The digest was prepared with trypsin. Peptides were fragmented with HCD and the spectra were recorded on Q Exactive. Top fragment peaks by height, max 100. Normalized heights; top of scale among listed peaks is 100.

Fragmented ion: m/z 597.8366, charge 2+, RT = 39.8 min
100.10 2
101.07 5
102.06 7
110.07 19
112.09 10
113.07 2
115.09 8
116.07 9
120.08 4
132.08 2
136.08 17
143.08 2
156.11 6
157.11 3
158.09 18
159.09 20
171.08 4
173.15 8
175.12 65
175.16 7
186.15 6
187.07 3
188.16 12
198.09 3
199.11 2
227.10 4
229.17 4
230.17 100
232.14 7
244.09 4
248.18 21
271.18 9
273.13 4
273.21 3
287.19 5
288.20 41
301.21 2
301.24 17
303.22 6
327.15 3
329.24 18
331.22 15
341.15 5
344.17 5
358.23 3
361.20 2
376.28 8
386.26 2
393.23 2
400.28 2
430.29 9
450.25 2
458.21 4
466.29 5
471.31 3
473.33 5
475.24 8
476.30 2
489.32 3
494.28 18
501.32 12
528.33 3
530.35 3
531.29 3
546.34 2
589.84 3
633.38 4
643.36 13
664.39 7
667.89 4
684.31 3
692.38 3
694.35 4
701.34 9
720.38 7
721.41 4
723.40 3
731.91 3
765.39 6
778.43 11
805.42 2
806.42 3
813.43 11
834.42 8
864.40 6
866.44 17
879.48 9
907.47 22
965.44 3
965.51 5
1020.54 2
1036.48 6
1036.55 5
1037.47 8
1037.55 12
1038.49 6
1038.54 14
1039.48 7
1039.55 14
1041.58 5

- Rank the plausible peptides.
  {"(tmt)-VTAYGGELR": 0.99}

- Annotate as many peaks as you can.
  y1 +R (175.12) | y2 +L (288.20) | y5 +GGE (531.29) | y6 +Y (694.35) | y7 +A (765.39) | y8 +T (866.44) | b1 +(tmt)-V (329.24) | b2 +T (430.29) | b3 +A (501.32) | b4 +Y (664.39) | b5 +G (721.41) | b6 +G (778.43) | b7 +E (907.47) | y1-H2O (157.11) | y1-NH3 (158.09) | y2-NH3 (271.18) | a1 (301.24) | a3 (473.33) | a7 (879.48) | int(GGE) (244.09) | imm(E) (102.06) | imm(R-NH3) (112.09) | imm(Y) (136.08) | tag ion (230.17)

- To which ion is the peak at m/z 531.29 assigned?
  The peak at m/z 531.29 comes from y5, that is, the last 5 residues (GGELR), charge 1+.

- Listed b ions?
  b1, b2, b3, b4, b5, b6 and b7.